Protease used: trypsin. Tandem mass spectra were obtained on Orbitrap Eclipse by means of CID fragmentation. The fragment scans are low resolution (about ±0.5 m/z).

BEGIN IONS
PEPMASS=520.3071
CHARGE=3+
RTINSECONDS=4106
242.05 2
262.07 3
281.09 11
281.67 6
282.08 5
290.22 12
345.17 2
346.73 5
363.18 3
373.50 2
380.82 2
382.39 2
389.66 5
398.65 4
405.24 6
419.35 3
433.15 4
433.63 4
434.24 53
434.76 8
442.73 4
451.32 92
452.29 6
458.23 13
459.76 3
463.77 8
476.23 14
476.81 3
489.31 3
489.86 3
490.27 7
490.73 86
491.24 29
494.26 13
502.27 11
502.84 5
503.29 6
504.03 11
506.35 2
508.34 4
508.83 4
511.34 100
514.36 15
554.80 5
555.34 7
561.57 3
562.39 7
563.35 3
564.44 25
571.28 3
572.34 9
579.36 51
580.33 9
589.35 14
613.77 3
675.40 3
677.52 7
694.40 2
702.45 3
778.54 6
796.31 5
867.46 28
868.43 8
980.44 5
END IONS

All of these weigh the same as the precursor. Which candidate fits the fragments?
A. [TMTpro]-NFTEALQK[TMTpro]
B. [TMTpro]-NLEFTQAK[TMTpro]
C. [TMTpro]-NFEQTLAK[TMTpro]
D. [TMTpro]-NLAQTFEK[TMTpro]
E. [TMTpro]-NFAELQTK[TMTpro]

A
How many b and y ions does each candidate match? 10 for A, 5 for B, 5 for C, 6 for D and 3 for E.

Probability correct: 99%
Annotation: 290.22: y(2)++ | 419.35: b(1) | 434.24: b(5)++ | 451.32: y(1) | 452.29: y(1) M+1 | 490.73: b(6)++ | 514.36: precursor-H2O+++ | 579.36: y(2) | 580.33: y(2) M+1 | 675.40: y(3)-NH3 | 796.31: b(4) | 867.46: b(5) | 868.43: b(5) M+1 | 980.44: b(6)